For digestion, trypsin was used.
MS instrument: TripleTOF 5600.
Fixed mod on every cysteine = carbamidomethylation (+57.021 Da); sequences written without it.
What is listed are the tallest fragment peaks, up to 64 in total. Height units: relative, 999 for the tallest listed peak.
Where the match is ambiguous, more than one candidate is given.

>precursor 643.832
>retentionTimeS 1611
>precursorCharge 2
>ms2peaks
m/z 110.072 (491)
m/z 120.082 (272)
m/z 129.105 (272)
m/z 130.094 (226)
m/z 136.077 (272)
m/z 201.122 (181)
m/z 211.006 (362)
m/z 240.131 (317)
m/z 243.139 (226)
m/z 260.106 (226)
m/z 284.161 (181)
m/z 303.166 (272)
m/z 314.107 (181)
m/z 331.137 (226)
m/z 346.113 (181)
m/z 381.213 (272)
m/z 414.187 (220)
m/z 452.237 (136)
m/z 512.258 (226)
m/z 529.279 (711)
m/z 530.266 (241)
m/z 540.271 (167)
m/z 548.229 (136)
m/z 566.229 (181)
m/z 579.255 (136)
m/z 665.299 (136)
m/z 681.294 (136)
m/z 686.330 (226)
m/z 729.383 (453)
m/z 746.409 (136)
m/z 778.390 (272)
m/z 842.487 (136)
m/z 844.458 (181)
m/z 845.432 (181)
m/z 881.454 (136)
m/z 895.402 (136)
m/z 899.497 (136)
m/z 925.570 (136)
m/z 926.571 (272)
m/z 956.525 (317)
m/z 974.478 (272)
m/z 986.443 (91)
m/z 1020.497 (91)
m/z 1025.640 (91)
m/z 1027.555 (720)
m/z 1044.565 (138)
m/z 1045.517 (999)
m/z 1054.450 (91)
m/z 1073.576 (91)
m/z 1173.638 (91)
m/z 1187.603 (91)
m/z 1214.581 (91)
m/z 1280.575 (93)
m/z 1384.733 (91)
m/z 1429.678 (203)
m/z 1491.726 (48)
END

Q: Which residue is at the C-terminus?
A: Residue: arginine (R).

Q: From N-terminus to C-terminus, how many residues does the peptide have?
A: It has 12 residues.

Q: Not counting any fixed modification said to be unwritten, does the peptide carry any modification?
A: No, none.

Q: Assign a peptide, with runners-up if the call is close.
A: VCAGGISLPEQR
How sure: 99%

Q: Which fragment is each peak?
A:
1027.56: y10
529.28: y4
729.38: y6
956.53: y9
260.11: b2
512.26: y4-NH3
540.27: b6-H2O
842.49: y7
899.50: y8
1187.60: y11

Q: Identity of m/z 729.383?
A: The signal at m/z 729.383 is annotated y6: the last 6 residues (SLPEQR), charge 1+.

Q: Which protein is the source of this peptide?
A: Endosome/lysosome-associated apoptosis and autophagy regulator 1 (ELAPOR1, G1SVH9), residues 887 to 898.

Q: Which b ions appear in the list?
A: b2.

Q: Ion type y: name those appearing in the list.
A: y4, y6, y7, y8, y9, y10 and y11.